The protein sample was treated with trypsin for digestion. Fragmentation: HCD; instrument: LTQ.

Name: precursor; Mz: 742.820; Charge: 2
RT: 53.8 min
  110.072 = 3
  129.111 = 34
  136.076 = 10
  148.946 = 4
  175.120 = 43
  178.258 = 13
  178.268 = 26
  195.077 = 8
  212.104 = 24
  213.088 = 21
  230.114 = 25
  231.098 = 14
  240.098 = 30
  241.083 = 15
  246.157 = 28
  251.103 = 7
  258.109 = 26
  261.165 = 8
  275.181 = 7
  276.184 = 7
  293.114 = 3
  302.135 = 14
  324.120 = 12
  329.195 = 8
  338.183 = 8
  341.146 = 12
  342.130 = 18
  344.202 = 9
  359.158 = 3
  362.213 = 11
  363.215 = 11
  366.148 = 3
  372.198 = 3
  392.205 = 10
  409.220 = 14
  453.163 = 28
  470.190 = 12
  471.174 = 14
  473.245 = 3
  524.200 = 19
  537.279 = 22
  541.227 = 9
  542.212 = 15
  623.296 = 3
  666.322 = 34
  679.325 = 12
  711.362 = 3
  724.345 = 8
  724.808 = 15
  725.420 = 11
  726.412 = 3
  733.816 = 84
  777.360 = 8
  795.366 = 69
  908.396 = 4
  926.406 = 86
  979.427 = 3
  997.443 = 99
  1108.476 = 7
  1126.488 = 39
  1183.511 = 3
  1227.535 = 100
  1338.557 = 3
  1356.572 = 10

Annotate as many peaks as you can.
175.120,y1
338.183,y2
409.220,y3
537.279,y4
666.322,y5
795.366,y6
926.406,y7
997.443,y8
1126.488,y9
1227.535,y10
1356.572,y11
258.109,b2
359.158,b3
777.360,y6-H2O
908.396,y7-H2O
979.427,y8-H2O
1108.476,y9-H2O
1338.557,y11-H2O
240.098,b2-H2O
241.083,b2-NH3
341.146,b3-H2O
342.130,b3-NH3
470.190,b4-H2O
471.174,b4-NH3
541.227,b5-H2O
542.212,b5-NH3
230.114,a2
733.816,parent-H2O^2
213.088,int(ET-H2O)
231.098,int(ET)
302.135,int(TEA)
136.076,immonium Y

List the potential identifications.
QETEAMEEQAYR, probability 99%

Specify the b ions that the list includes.
b2 and b3.

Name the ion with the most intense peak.
m/z 1227.535 is labelled y10, which refers to the last 10 residues (TEAMEEQAYR), charge 1+.

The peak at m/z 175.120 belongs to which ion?
At m/z 175.120 the ion is y1, which denotes the last residue (R), charge 1+.